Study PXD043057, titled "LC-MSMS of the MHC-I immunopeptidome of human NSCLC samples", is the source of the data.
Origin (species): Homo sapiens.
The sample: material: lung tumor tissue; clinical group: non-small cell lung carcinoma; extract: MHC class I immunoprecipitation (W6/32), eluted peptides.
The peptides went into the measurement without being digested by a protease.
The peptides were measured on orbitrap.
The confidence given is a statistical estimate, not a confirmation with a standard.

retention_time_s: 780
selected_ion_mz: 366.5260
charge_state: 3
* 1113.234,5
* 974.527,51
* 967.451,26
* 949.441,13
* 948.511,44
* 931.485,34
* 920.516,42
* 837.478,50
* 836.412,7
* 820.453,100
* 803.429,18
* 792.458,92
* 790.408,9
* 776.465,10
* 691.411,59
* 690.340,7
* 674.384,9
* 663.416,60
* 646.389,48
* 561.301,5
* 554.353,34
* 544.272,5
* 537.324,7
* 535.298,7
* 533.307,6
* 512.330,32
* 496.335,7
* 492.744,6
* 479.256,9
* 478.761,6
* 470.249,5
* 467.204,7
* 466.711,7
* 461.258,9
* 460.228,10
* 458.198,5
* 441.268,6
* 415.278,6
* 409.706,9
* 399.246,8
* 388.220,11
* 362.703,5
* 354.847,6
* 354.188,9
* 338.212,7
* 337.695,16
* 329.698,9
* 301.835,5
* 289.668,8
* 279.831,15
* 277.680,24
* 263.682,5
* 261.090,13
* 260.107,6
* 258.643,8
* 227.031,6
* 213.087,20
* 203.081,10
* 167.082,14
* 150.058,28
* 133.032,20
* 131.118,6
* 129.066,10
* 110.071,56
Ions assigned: 150.06 -> y1 | 492.74 -> y7++ | 554.35 -> b4 | 277.68 -> b4++ | 691.41 -> b5 | 820.45 -> b6 | 948.51 -> b7 | 260.11 -> y2-H2O | 261.09 -> y2-NH3 | 967.45 -> y7-NH3 | 537.32 -> b4-NH3 | 674.38 -> b5-NH3 | 337.70 -> b5-NH3++ | 803.43 -> b6-NH3 | 931.49 -> b7-NH3 | 663.42 -> a5 | 792.46 -> a6 | 920.52 -> a7 | 441.27 -> int QRR | 110.07 -> immonium H
Best candidate: LQRRHEQM
Confidence in the match: 99%
Calculated monoisotopic mass: 1096.5560 Da | From protein: Septin-7 (SEPTIN7, Q16181) | Protein positions: 379-386 | Species: Homo sapiens | Residues whose order the peaks leave open: Q2-R4